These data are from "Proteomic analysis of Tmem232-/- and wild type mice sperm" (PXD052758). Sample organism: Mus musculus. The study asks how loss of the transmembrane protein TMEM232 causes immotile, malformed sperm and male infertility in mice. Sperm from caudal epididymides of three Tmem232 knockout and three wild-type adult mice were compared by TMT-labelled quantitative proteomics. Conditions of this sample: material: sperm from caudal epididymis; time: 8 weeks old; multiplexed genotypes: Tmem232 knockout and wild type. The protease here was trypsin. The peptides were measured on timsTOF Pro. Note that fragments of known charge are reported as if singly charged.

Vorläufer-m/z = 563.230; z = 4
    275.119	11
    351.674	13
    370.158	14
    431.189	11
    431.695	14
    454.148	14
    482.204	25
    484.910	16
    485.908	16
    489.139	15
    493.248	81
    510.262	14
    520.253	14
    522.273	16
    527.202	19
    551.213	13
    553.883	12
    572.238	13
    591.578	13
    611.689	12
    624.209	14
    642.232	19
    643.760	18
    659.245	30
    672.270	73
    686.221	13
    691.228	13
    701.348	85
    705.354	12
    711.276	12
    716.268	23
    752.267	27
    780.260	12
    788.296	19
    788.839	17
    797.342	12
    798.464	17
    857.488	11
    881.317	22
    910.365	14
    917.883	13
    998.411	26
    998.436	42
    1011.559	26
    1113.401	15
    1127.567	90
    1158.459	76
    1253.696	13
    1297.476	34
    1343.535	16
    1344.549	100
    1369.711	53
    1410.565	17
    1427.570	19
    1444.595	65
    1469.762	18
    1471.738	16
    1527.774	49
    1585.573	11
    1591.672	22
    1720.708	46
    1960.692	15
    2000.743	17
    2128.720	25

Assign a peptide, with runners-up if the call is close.
GPTC(cam)NEFTGQC(cam)HC(cam)HAGFGGR
Certainty: 99%
Not ruled out: none

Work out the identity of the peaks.
431.189 y8(2+), 482.204 y13(3+), 493.248 y5, 643.760 y11(2+), 659.245 b6, 672.270 y12(2+), 701.348 y7, 788.296 b7-H2O, 917.883 y16(2+), 998.436 y9, 1158.459 y10, 1343.535 y12, 1427.570 y13-NH3, 1444.595 y13, 1591.672 y14, 1720.708 y15, 2000.743 b18-H2O

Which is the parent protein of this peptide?
Laminin subunit beta-2 (Lamb2, Q61292), residues 1105 to 1124.